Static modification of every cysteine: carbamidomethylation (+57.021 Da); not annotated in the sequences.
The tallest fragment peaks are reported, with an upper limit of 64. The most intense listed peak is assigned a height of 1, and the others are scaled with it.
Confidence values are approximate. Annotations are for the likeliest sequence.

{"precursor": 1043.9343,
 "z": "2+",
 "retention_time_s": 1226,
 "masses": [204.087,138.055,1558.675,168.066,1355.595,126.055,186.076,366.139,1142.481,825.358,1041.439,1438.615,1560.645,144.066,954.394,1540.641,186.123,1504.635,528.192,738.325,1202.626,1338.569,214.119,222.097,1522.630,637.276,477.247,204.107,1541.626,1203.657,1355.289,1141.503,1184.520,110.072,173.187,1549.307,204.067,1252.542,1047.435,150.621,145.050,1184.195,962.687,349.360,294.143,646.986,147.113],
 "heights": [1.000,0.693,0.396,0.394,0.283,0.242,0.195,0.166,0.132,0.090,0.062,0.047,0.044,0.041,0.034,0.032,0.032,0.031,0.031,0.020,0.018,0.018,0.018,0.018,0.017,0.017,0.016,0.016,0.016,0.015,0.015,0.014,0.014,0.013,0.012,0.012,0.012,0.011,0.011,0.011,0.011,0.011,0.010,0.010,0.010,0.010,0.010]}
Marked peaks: ox HexNAc 204.09, ox HexNAc fragment 138.06, Y1 1558.68, ox HexNAc-2H2O 168.07, Y0 1355.60, ox HexNAc-H2O 186.08, ox HexHexNAc 366.14, y10 1142.48, y7 825.36, y9 1041.44, ox HexNAc fragment 144.07, y8 954.39, a2 186.12, ox Hex2HexNAc 528.19, y6 738.33, b2 214.12, y5 637.28, y4 477.25, y1 147.11
Putative peptide: N[Glycan:HexNAc2Hex2]VTSESTCCVAK at M+1 (0.90)
Formula: C80H136N18O42S2
Share of listed intensity explained: 84%
Bond coverage: 8 of 11
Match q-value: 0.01
Protein's organism: Homo sapiens
Neutral mass: 2085.854 Da (M+1 peak)
Residues whose order the peaks leave open: N1-V2, C9-A11

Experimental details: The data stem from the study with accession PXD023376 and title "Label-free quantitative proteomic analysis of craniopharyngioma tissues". The biological source of the sample is Homo sapiens. Protease used: trypsin. MS instrument: Q Exactive Plus | fragmentation: HCD.